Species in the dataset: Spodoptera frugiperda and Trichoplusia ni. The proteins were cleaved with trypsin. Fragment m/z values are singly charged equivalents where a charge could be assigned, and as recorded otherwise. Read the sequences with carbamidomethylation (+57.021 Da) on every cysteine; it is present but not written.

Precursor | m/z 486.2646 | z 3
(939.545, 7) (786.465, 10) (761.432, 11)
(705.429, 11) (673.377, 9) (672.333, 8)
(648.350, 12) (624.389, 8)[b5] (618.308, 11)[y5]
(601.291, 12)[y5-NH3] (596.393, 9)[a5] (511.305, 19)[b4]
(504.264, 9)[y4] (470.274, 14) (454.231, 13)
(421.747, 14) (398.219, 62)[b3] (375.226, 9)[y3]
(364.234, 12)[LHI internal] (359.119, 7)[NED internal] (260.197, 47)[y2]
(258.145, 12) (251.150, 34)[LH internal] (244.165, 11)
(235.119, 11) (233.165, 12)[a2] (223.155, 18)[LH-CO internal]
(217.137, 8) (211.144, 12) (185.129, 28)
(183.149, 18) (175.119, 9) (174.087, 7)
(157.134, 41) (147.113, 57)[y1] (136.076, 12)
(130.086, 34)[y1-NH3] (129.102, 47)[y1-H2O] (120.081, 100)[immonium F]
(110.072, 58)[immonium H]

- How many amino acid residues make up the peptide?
  12 residues long.

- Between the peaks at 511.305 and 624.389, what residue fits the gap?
  Measured gap 113.084 versus residue mass 113.084: a match to leucine or isoleucine (L/I).

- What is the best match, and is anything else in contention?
  FLHILNTNEDLK, probability 99%

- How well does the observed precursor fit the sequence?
  Theory gives m/z 486.2647; the error is then -0.1 ppm.

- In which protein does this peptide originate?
  tRNA-specific adenosine deaminase 1 (SFRICE_019366, A0A2H1VL42, Spodoptera frugiperda), residues 347 to 358 (other genes whose proteins hold it: 2).

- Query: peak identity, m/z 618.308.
  m/z 618.308 is due to y5, that is, the last 5 residues (NEDLK), charge 1+.

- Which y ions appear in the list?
  y1, y2, y3, y4 and y5.